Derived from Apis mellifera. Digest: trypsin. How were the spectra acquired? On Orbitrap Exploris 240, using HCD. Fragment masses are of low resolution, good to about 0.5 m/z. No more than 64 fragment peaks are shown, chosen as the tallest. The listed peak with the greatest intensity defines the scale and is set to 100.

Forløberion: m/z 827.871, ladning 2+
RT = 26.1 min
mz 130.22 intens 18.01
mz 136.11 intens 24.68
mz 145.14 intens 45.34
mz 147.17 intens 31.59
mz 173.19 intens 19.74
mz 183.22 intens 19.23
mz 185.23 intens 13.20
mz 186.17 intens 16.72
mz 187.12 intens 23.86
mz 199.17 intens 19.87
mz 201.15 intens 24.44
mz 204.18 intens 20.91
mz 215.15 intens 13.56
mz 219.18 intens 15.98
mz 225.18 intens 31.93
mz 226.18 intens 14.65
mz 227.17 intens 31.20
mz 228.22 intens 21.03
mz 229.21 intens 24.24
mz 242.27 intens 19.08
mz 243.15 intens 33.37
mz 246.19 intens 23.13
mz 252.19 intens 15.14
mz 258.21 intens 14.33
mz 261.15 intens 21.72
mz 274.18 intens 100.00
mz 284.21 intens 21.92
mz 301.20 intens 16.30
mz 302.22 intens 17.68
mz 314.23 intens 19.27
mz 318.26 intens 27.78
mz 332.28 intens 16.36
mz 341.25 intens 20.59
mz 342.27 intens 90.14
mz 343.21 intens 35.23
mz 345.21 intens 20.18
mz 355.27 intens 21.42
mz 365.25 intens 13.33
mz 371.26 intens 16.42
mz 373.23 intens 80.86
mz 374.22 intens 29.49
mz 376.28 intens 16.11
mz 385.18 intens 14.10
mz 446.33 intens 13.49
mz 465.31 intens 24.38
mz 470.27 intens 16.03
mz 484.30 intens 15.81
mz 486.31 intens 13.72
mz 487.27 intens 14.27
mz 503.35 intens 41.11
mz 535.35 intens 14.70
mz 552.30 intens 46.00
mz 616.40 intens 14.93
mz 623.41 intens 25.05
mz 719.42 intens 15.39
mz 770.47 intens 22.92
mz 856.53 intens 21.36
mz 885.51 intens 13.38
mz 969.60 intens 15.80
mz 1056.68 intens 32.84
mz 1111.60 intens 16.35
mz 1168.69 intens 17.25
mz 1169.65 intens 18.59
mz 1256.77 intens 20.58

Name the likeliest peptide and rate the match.
SGEVNGPEDFASFNGK 99%

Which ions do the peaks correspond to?
147.17 y1
204.18 y2
318.26 y3
465.31 y4
552.30 y5
623.41 y6
770.47 y7
885.51 y8
1111.60 y10
1168.69 y11
145.14 b2
274.18 b3
373.23 b4
487.27 b5
186.17 y2-H2O
301.20 y3-NH3
535.35 y5-NH3
355.27 b4-H2O
470.27 b5-NH3
246.19 a3
345.21 a4
374.22 b4 13C

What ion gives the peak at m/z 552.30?
The peak at m/z 552.30 is assigned to y5, which represents the last 5 residues (SFNGK), charge 1+.